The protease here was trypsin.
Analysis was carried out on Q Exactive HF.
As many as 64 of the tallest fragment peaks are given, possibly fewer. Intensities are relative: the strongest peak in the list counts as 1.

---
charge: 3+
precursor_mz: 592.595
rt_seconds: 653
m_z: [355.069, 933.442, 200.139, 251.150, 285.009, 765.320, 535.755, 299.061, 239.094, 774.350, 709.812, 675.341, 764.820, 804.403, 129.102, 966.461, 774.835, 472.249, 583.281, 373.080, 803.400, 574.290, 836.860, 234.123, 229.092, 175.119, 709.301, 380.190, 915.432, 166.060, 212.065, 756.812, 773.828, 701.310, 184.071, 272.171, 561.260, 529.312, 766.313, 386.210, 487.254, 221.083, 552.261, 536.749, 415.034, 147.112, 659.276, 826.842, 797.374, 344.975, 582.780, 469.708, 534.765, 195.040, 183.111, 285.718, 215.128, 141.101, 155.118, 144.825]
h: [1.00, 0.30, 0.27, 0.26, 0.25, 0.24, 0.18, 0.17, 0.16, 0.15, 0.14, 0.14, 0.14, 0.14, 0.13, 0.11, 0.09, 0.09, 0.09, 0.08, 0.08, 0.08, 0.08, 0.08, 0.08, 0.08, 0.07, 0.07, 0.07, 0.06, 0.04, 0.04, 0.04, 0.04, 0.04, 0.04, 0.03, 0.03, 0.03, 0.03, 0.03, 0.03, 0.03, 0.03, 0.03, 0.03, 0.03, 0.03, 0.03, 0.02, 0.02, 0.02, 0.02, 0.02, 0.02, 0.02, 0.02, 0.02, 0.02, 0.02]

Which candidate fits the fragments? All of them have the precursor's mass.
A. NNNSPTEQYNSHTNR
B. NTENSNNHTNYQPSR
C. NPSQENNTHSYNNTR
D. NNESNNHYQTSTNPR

Best fit: D
Series b and y, matched ions: 3 for A, 3 for B, 1 for C and 12 for D.

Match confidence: 0.99
Ion assignments:
y1+: 175.119
b2-NH3+: 212.065
b2+: 229.092
y2+: 272.171
y3+: 386.210
y4+: 487.254
y9++: 552.261
y5+: 574.290
y6+: 675.341
y12-NH3++: 701.310
y12++: 709.812
y13++: 774.350
y7+: 803.400
y8+: 966.461